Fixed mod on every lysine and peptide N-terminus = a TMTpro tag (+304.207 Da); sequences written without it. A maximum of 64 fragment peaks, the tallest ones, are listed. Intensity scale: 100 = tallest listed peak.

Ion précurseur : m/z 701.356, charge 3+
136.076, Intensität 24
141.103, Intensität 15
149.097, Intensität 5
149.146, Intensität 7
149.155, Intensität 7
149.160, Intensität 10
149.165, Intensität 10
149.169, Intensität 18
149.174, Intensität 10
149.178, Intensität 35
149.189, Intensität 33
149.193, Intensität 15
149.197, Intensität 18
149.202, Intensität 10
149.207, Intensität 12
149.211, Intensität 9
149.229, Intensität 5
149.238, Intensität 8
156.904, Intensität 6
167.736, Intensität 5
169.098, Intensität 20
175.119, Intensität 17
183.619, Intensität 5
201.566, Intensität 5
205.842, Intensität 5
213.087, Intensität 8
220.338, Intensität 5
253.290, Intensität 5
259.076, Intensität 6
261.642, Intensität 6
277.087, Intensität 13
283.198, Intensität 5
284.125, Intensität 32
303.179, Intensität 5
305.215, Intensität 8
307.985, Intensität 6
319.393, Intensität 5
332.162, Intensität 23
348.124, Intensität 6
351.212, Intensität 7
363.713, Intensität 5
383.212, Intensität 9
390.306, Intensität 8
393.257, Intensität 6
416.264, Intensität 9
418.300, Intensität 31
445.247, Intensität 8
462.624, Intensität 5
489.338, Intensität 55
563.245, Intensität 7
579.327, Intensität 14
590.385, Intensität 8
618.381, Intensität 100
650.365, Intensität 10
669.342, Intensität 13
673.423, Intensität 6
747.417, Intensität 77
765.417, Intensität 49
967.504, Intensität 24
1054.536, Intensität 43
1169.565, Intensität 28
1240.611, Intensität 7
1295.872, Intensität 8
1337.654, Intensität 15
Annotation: 175.119: y1, 303.179: y3, 416.264: y4, 579.327: y5, 650.365: y6, 747.417: y7, 967.504: y9, 1054.536: y10, 1169.565: y11, 1240.611: y12, 1337.654: y13, 418.300: b1, 489.338: b2, 618.381: b3, 765.417: b4, 390.306: a1, 590.385: a3, 141.103: int(PA-CO), 169.098: int(PA), 259.076: int(EM(+15.99)-H2O), 277.087: int(EM(+15.99)), 284.125: int(PAD), 332.162: int(YPA), 348.124: int(AEM(+15.99)), 445.247: int(PAYL), 136.076: Y immonium, 305.215: whole tag
Proposed sequence: LAEM(+15.99)PADSGYPAYLGAR (confidence 99%)
Molecular formula: C87[13C]7H145N21[15N]2O29S
Calculated monoisotopic mass: 2101.0475 Da
Species: Mus musculus
Stretches of unproven order: G9-Y10, G15-A16

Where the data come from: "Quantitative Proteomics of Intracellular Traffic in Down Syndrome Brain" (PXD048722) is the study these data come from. The biological material was derived from Mus musculus. Recorded for this sample: strain: Ts65Dn x B6C3F1 offspring; material: cerebral cortex synaptic fraction; extract: Triton-insoluble synaptic fraction. Proteolysis was carried out with trypsin. Instrument: Orbitrap Fusion.